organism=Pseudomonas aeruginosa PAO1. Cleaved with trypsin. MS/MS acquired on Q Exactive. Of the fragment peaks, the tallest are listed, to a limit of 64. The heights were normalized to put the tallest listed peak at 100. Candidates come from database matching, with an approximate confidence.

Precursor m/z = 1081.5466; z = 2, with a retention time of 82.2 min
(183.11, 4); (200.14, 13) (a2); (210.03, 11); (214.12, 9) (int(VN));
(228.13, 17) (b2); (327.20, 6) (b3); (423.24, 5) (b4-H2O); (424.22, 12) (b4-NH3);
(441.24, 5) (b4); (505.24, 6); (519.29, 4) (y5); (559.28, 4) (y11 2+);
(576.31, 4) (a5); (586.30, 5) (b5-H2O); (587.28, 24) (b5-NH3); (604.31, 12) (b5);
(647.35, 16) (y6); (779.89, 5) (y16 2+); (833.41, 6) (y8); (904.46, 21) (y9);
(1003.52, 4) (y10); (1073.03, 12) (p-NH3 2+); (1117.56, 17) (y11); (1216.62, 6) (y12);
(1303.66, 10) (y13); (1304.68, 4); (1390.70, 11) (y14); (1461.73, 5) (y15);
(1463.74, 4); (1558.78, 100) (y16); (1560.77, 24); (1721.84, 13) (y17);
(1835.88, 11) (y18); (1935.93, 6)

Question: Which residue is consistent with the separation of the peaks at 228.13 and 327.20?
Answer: The gap is 99.07, which matches valine (V), residue mass 99.07.

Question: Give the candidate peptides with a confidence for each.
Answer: QVVNYPASSVNVAADQATTAR (99%)

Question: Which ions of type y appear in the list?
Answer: y5, y6, y8, y9, y10, y11, y12, y13, y14, y15, y16, y17 and y18.

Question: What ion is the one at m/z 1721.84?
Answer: The signal at m/z 1721.84 is annotated y17: the last 17 residues (YPASSVNVAADQATTAR), charge 1+.